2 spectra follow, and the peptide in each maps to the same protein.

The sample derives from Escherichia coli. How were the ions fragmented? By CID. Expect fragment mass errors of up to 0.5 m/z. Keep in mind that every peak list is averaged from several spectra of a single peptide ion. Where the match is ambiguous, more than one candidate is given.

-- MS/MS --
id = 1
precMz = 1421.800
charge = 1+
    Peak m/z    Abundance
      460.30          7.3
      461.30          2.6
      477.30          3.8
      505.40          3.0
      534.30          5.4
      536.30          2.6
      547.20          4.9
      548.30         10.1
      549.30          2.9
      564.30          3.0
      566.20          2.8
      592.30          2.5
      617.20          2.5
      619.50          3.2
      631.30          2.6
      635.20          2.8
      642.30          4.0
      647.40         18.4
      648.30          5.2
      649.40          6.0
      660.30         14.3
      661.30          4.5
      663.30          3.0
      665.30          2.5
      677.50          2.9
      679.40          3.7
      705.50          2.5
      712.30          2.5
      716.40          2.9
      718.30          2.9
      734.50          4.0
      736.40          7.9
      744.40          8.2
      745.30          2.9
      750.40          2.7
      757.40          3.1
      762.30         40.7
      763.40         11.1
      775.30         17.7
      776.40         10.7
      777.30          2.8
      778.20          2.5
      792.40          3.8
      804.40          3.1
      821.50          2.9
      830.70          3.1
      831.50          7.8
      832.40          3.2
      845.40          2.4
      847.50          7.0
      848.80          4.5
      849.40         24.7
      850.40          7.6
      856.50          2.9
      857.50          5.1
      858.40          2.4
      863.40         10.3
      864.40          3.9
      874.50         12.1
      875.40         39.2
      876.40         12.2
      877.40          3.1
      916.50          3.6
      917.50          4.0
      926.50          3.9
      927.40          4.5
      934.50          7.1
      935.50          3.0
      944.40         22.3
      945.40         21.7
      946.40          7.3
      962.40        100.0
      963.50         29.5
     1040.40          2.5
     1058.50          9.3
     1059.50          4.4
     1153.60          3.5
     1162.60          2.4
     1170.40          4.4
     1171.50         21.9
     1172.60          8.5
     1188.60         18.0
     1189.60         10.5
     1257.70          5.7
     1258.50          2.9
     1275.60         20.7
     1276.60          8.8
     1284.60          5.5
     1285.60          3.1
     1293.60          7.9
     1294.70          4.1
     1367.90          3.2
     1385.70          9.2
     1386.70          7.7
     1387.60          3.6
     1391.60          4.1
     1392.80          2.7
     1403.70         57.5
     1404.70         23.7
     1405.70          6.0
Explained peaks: 548.30 = b5; 549.30 = b5 iso1; 647.40 = b6; 648.30 = b6 iso1; 660.30 = y6; 661.30 = y6 iso1; 744.40 = b7-H2O; 745.30 = b7-H2O iso1; 762.30 = b7; 763.40 = b7 iso1; 775.30 = y7; 776.40 = y7 iso1; 874.50 = y8; 875.40 = b8; 876.40 = b8 iso1; 944.40 = b9-H2O; 962.40 = b9; 963.50 = b9 iso1; 1058.50 = y10; 1059.50 = y10 iso1; 1171.50 = y11; 1172.60 = y11 iso1; 1188.60 = b11; 1189.60 = b11 iso1; 1275.60 = b12; 1276.60 = b12 iso1; 1403.70 = p-H2O
Best match: HILIAVDLSPESK
How sure: near certain, 99%

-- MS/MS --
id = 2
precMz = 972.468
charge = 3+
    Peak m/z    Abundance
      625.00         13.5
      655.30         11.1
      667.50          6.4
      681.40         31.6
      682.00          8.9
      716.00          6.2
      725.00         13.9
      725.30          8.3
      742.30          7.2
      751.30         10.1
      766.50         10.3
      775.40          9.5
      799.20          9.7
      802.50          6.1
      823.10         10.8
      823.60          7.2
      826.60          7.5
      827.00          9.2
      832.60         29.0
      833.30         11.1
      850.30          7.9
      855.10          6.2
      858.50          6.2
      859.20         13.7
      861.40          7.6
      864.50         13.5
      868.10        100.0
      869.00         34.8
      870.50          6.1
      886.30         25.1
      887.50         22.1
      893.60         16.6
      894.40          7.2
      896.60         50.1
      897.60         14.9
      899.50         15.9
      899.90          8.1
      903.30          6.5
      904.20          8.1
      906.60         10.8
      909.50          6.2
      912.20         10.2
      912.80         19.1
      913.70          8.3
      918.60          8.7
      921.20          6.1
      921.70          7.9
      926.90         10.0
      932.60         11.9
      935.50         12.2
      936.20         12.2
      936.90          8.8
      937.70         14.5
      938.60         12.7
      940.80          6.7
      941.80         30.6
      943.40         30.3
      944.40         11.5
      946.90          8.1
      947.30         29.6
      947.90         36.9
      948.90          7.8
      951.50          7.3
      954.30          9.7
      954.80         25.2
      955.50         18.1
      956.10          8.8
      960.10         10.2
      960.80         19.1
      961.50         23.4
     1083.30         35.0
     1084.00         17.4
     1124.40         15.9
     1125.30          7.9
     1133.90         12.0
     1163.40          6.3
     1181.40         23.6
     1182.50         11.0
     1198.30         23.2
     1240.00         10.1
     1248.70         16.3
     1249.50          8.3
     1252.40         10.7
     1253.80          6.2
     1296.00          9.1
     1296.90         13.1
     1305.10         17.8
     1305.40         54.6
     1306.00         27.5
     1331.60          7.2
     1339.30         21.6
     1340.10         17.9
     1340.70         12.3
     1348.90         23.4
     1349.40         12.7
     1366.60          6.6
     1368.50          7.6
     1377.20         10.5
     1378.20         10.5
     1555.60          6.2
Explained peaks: 625.00 = b11++; 681.40 = b12++; 725.00 = b13++; 751.30 = y8; 775.40 = b14++; 832.60 = b15++; 864.50 = y9; 868.10 = b16++; 896.60 = b17++; 947.90 = b27+++; 961.50 = y10; 1083.30 = b20++; 1124.40 = y11; 1125.30 = y11 iso1; 1133.90 = b21++; 1181.40 = y12; 1182.50 = y12 iso1; 1198.30 = b22++; 1248.70 = b23++ or b11; 1305.40 = b24++; 1348.90 = b25++; 1366.60 = y14; 1377.20 = b26++
Best match: ISEETHHALTELSTNAGYPITETLSGSG
How sure: near certain, 99%

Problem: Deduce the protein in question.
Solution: Universal stress protein A (uspA, P0AED0).

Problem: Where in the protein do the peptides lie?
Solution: HILIAVDLSPESK (5-17), ISEETHHALTELSTNAGYPITETLSGSG (62-89).

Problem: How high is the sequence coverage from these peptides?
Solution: 41 of 144 residues (28%).